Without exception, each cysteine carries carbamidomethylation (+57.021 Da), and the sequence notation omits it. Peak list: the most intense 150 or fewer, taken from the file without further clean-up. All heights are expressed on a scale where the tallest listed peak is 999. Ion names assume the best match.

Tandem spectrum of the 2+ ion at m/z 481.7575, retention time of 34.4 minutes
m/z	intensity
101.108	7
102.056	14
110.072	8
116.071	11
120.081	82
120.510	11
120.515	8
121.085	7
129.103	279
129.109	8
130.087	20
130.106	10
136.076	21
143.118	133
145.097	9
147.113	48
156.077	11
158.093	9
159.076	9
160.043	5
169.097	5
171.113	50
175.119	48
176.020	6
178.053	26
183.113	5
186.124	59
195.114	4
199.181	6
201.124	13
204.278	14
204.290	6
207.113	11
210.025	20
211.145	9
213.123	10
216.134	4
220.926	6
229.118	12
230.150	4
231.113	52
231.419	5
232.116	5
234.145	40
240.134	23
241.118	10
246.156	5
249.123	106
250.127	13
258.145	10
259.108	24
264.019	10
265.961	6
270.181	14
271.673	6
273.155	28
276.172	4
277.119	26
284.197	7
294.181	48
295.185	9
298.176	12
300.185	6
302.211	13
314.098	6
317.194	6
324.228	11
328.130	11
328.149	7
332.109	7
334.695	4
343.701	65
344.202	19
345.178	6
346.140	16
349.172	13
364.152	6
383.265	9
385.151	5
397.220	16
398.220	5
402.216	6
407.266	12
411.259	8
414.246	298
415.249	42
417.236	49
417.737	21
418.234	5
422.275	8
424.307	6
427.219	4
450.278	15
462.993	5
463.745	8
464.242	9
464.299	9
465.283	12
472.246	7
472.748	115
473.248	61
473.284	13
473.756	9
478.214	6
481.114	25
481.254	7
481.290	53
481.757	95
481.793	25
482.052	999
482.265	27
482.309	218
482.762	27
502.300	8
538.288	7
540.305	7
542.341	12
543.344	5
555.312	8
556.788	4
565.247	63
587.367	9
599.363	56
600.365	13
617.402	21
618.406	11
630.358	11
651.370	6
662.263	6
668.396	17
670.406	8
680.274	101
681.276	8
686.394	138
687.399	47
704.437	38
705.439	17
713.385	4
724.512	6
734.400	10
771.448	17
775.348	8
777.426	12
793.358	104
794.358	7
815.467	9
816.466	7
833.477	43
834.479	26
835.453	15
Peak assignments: y1 175.119 | y2 246.156 | y3 317.194 | y4 414.246 | y5 542.341 | y5++ 271.673 | y6 599.363 | y6++ 300.185 | y7 686.394 | y7++ 343.701 | y8++ 417.236 | b2 277.119 | b3 364.152 | y1-NH3 158.093 | y4-NH3 397.220 | y7-H2O++ 334.695 | b2-H2O 259.108 | b3-H2O 346.140 | a1 102.056 | a2 249.123 | prec-H2O++ 472.748 | prec++ 481.757 | int PA 169.097 | int GK 186.124 | int PAA 240.134 | int SGK 273.155 | immonium K 101.108 | immonium F 120.081 | immonium F M+1 121.085 | a2 M+1 250.127 | y7++ M+1 344.202 | y4-NH3 M+1 398.220 | y4 M+1 415.249 | y8++ M+1 417.737 | y8++ M+2 418.234 | prec-H2O++ M+1 473.248 | y5 M+1 543.344 | y6 M+1 600.365 | y7 M+1 687.399
Likeliest peptide: EFSGKPAAR
Estimated confidence: 99%
Other candidates: nothing close
Modifications: none | Elemental formula: C42H67N13O13 | Monoisotopic mass: 961.4981 Da | Intensity explained: 32% | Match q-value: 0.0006 | Protein match: Non-POU domain-containing octamer-binding protein (NONO, Q15233) | Protein positions: 194-202 | Neutral mass: 961.500 Da | Cleavage: one end was not made by the enzyme

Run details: Biological source: Homo sapiens. Sample details: strain: NB4; material: cells; genotype: BirA* ligase only (control); extract: neutravidin pulldown of biotinylated proteins; method: BioID, label-free DDA, Q Exactive HF-X. Digestion: trypsin. Spectra were acquired by HCD fragmentation.